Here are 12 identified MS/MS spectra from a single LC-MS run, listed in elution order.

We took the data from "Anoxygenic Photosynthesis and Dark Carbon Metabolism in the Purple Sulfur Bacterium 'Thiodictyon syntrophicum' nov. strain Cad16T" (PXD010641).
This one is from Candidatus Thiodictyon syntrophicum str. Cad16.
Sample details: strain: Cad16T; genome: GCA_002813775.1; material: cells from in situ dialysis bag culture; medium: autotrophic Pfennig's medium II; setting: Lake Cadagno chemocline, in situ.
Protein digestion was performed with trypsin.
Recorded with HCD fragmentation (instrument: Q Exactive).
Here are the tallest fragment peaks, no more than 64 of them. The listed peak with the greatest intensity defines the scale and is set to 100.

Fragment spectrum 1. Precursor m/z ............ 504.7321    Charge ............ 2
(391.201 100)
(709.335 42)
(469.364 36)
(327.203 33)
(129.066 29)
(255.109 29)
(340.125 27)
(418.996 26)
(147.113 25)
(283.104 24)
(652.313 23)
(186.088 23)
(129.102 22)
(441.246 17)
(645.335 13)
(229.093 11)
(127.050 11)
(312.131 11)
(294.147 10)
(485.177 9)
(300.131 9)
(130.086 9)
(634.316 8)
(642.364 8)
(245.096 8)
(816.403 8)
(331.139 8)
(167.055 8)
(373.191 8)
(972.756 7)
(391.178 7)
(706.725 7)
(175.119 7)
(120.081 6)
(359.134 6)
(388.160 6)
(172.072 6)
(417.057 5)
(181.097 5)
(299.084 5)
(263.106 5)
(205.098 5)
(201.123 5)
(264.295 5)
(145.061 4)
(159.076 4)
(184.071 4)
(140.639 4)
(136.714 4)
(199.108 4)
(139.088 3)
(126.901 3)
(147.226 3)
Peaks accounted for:
y1 147.113
y2 294.147
y3 391.201
y5 652.313
y6 709.335
b2 129.066
b3 186.088
b4 300.131
y1-18 129.102
y1-17 130.086
y3-64 327.203
y3-18 373.191
y4-64 441.246
y6-64 645.335
y8-64 816.403
b4-17 283.104
b5-17 340.125
internal-GN 172.072
internal-GF 205.098
internal-GGN 229.093
internal-PM(ox) 245.096
immonium F 120.081
Matches:
- AGGNGFNPM(ox)K, almost certain
Elemental formula: C42H65N13O14S
Matched intensity: 64%
Cleavages seen: 7 of 9
Protein match: Uncharacterized protein (THSYN_24615, A0A2K8UDZ4)

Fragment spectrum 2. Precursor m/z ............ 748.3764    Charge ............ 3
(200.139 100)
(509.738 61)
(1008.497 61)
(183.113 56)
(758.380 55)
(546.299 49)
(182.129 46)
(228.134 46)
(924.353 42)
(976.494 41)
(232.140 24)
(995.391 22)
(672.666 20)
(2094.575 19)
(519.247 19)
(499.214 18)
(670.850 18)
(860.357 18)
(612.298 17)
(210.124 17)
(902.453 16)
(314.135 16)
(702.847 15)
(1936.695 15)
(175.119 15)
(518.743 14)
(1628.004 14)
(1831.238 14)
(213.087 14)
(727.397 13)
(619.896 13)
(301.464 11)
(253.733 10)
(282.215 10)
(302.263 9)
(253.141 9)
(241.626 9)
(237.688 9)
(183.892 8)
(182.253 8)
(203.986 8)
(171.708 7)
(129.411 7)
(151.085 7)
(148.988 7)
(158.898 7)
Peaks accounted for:
y1 175.119
y5 546.299
y7 758.380
y13^2 702.847
y17^2 902.453
y19^2 1008.497
y19^3 672.666
b2 228.134
b6 612.298
y13-64^2 670.850
y19-64^2 976.494
b2-18 210.124
a2 200.139
internal-PDT 314.135
internal-PDTAN 499.214
Matches:
- QVPDTANISGQVM(ox)KPDGTVNR, highly likely
Elemental formula: C92H155N29O34S
Matched intensity: 49%
Cleavages seen: 7 of 20
Protein match: Electron transfer flavoprotein subunit beta (THSYN_13015, A0A2K8U874)

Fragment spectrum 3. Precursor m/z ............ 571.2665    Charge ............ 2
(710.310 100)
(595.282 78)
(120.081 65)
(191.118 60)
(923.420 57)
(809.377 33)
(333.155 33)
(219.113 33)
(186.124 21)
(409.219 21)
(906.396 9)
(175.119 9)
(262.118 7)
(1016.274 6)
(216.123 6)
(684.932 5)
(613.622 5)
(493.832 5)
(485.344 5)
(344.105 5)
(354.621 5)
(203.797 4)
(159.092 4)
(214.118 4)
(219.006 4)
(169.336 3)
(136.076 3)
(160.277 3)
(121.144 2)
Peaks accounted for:
y1 175.119
y3 409.219
y5 595.282
y6 710.310
y7 809.377
y8 923.420
b2 219.113
b3 333.155
y8-17 906.396
a2 191.118
internal-NV-28 186.124
internal-NV 214.118
internal-FN 262.118
immonium F 120.081
Matches:
- AFNVDGESFR, almost certain
Elemental formula: C50H72N14O17
Matched intensity: 89%
Cleavages seen: 6 of 9
Protein match: Fructose-1,6-bisphosphatase class 3 (fbp, A0A2K8U1U9)

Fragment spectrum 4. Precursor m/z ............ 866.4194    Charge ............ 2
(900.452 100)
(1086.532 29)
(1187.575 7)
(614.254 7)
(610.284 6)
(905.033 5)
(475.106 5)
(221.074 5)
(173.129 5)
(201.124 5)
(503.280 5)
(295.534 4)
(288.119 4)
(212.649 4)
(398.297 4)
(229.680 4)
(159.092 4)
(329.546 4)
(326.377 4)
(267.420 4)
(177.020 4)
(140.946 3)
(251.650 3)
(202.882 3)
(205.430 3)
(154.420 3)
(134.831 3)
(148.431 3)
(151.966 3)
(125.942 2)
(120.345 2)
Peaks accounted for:
y8 900.452
y9 1086.532
y10 1187.575
b2 201.124
a2 173.129
internal-GET 288.119
immonium W 159.092
Matches:
- SIGGETTWPEATNVNR, highly likely
Elemental formula: C73H114N22O27
Matched intensity: 62%
Cleavages seen: 4 of 15
Protein match: CARDB domain-containing protein (THSYN_09635, A0A2K8UGR2)

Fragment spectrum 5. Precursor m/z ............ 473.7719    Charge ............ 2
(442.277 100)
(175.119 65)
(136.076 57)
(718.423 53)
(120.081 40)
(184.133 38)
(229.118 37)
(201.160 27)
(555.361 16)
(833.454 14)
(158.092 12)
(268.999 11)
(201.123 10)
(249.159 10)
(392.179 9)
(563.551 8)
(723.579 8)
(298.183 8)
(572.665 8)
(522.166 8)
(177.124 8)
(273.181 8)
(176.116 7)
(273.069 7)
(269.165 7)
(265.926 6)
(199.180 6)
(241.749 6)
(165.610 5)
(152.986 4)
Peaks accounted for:
y1 175.119
y4 442.277
y5 555.361
y6 718.423
y7 833.454
b2 229.118
b3 392.179
y1-17 158.092
a2 201.123
immonium Y 136.076
Matches:
- LDYLPVAR, almost certain
Elemental formula: C44H71N11O12
Matched intensity: 62%
Cleavages seen: 5 of 7
Protein match: Chorismatase FkbO/Hyg5-like N-terminal domain-containing protein (THSYN_02965, A0A2K8U3B6)

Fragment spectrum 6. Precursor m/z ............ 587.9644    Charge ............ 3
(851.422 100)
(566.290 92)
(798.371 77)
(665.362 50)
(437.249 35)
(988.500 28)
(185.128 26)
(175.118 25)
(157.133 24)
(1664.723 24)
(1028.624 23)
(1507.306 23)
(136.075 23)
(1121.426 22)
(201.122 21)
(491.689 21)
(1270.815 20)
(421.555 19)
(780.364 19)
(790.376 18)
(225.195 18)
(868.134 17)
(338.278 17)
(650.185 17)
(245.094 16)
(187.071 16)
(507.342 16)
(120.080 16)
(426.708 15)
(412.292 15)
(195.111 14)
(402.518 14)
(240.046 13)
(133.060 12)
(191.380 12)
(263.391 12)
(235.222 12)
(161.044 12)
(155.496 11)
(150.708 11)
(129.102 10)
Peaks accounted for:
y1 175.118
y3 437.249
y4 566.290
y5 665.362
y7 851.422
b8 798.371
b8-18 780.364
internal-GE 187.071
internal-SI 201.122
immonium Y 136.075
Matches:
- DGIRPDGSIGEVEVYR, highly likely
Elemental formula: C75H120N22O27
Matched intensity: 46%
Cleavages seen: 6 of 15
Protein match: Thiol:disulfide interchange protein DsbD (dsbD, A0A2K8UFX7)

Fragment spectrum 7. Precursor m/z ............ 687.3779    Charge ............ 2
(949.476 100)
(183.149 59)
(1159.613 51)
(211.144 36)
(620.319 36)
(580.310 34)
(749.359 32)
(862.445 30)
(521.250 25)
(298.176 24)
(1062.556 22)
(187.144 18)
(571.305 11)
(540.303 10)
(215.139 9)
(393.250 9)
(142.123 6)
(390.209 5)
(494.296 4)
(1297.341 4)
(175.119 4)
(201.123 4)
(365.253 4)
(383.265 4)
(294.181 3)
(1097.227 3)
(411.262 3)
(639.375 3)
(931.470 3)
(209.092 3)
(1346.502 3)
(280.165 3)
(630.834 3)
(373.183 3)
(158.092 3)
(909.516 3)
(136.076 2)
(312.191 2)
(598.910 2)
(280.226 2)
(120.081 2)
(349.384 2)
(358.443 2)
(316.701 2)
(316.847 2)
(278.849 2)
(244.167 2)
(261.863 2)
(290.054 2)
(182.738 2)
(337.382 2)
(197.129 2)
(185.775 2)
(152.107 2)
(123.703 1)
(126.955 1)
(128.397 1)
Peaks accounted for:
y1 175.119
y3 390.209
y4 521.250
y5 620.319
y6 749.359
y7 862.445
y8 949.476
y9 1062.556
y10 1159.613
y10^2 580.310
y11^2 630.834
b2 215.139
b3 312.191
y1-17 158.092
y3-17 373.183
y8-18 931.470
y10-18^2 571.305
b2-18 197.129
b3-18 294.181
b5-18 494.296
a2 187.144
internal-PL-28 183.149
internal-LS 201.123
internal-PL 211.144
internal-PLS-18 280.165
internal-PLS 298.176
internal-PLSL 411.262
internal-PLSLE 540.303
internal-PLSLEV 639.375
Matches:
- ITPLSLEVMTNR, almost certain
Elemental formula: C59H104N16O19S
Matched intensity: 88%
Cleavages seen: 10 of 11
Protein match: Fructose-1,6-bisphosphate aldolase (THSYN_04835, A0A2K8U429)

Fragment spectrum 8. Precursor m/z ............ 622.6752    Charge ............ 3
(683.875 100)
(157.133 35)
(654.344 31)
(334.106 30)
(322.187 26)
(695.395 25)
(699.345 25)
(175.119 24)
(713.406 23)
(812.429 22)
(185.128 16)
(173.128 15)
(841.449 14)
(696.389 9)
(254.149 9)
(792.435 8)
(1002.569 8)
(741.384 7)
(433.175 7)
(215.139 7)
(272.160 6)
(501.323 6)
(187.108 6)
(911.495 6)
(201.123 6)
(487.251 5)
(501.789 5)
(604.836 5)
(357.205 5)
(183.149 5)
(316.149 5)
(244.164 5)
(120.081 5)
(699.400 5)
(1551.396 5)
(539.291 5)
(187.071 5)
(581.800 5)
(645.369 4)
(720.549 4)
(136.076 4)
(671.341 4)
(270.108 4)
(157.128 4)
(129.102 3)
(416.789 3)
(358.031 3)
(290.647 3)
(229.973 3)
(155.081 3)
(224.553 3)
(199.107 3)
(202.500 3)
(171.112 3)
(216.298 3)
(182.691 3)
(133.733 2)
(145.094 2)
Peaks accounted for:
y1 175.119
y4 501.323
y6 713.406
y6^2 357.205
y13^2 683.875
y14^2 741.384
y16^2 841.449
b2 185.128
b3 272.160
b7 654.344
y6-18 695.395
b3-18 254.149
a2 157.133
a3 244.164
internal-PG 155.081
internal-GL 171.112
internal-LS-28 173.128
internal-LS 201.123
internal-DPG 270.108
internal-SID 316.149
internal-PDGLR 539.291
Matches:
- ALSIDPGLSALDPDGLRR, highly likely
Elemental formula: C80H136N24O27
Matched intensity: 58%
Cleavages seen: 8 of 17
Protein match: Tyr recombinase domain-containing protein (THSYN_12765, A0A2K8U840)

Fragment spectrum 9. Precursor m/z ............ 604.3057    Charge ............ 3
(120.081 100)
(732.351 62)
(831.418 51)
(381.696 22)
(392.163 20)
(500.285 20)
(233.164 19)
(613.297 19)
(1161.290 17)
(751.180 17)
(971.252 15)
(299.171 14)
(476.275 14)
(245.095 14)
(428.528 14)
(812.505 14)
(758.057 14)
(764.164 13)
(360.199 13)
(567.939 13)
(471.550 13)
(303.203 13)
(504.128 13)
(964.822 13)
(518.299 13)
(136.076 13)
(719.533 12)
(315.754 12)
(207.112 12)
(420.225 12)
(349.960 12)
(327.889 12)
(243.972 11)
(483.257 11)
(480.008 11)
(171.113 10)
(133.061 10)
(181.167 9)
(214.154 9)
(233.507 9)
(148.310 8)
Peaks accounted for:
y3 303.203
y7 732.351
y8 831.418
b4 518.299
b4-18 500.285
a2 214.154
internal-VAQ 299.171
internal-PM(ox)F 392.163
immonium F 120.081
immonium Y 136.076
Matches:
- QIYIPM(ox)FAVAQDDGVK, highly likely
Elemental formula: C82H127N19O25S
Matched intensity: 43%
Cleavages seen: 4 of 15
Protein match: aconitate hydratase (THSYN_26575, A0A2K8UGA2)

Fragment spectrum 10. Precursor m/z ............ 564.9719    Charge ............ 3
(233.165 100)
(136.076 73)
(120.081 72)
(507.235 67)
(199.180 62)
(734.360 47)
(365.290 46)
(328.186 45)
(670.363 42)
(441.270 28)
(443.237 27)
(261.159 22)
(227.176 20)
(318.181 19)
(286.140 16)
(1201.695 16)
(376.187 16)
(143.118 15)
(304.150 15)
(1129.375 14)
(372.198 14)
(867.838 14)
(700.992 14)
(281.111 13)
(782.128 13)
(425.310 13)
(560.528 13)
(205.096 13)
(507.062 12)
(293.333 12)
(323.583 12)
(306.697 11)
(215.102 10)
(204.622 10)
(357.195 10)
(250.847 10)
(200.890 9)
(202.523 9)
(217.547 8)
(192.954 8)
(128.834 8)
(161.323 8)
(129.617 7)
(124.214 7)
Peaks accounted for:
y4 507.235
y7 734.360
b2 227.176
b4 441.270
y3-64 372.198
y4-64 443.237
y7-64 670.363
a2 199.180
internal-IVD 328.186
immonium Y 136.076
Matches:
- LIVDLIYEGGIANM(ox)R, highly likely
Elemental formula: C75H125N19O23S
Matched intensity: 42%
Cleavages seen: 4 of 14
Protein match: Ketol-acid reductoisomerase (NADP(+)) (ilvC, A0A2K8UEJ0)

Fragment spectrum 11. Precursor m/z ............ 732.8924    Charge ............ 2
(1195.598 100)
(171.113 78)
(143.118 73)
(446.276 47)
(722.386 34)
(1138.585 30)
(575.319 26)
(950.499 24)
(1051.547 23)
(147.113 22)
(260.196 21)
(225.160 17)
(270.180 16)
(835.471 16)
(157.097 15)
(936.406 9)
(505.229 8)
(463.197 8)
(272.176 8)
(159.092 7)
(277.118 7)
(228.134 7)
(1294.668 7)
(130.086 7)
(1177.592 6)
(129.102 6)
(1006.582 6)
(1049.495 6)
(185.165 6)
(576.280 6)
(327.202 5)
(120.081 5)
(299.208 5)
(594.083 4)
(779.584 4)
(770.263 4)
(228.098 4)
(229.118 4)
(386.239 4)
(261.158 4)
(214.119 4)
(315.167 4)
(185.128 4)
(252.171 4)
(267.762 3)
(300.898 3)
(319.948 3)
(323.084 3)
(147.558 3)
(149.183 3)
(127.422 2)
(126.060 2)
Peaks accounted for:
y1 147.113
y2 260.196
y3 446.276
y4 575.319
y5 722.386
y6 835.471
y7 950.499
y8 1051.547
y9 1138.585
y10 1195.598
y11 1294.668
b2 171.113
b3 270.180
b4 327.202
y1-18 129.102
y1-17 130.086
y10-18 1177.592
b3-18 252.171
a2 143.118
a4 299.208
internal-VG 157.097
internal-DI 229.118
internal-IF 261.158
internal-FE 277.118
internal-FEW 463.197
internal-DIFE 505.229
internal-IFEW 576.280
immonium F 120.081
immonium W 159.092
Matches:
- GLVGSTDIFEWIK, almost certain
Elemental formula: C69H105N15O20
Matched intensity: 84%
Cleavages seen: 11 of 12
Protein match: Phage tail protein (THSYN_15335, A0A2K8U9F4)

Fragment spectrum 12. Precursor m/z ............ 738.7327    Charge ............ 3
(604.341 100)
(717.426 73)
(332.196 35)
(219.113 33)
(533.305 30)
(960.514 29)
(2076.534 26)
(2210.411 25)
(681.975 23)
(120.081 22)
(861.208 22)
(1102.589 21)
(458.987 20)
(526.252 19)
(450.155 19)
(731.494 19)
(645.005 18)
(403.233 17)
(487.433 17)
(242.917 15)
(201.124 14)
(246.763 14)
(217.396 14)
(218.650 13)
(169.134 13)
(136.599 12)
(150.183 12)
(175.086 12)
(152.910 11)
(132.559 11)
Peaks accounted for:
y5 533.305
y6 604.341
y7 717.426
y10 960.514
y12 1102.589
b2 219.113
b3 332.196
b4 403.233
internal-TV 201.124
internal-PVEEA 526.252
immonium F 120.081
Matches:
- AFLAPVEEALAAADGAIATVTGR, highly likely
Elemental formula: C98H160N26O32
Matched intensity: 56%
Cleavages seen: 8 of 22
Protein match: 2,3-bisphosphoglycerate-independent phosphoglycerate mutase (gpmI, A0A2K8UH11)